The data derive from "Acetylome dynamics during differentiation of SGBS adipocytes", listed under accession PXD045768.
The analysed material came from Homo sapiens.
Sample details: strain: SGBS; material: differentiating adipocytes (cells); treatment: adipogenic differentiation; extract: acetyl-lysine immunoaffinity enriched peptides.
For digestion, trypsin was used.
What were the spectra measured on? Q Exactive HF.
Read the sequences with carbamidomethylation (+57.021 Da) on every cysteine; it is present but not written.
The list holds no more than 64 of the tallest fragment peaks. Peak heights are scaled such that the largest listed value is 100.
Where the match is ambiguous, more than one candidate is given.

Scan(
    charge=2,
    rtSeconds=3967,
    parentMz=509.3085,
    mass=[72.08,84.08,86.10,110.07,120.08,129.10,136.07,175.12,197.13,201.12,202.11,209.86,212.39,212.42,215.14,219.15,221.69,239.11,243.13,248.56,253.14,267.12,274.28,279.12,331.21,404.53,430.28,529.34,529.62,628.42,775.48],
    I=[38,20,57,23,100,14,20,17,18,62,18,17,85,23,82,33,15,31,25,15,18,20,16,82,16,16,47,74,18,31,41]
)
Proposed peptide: EIFVVVVGR
ID confidence: 99%
Molecular formula: C48H80N12O12 | Calculated mass: 1016.6019 Da | Matched intensity: 48% | Bonds covered: 6 of 8 | Source protein: Collagen alpha-1(VI) chain (COL6A1, P12109) | Residues: 968-976 | Species: Homo sapiens | Peptide ends: one end was not made by the enzyme | Residues whose order the peaks leave open: E1-I2, V7-G8
Peak assignments:
  175.12 y1
  331.21 y3
  430.28 y4
  529.34 y5
  628.42 y6
  775.48 y7
  243.13 b2
  215.14 a2
  72.08 V immonium
  86.10 L/I immonium
  120.08 F immonium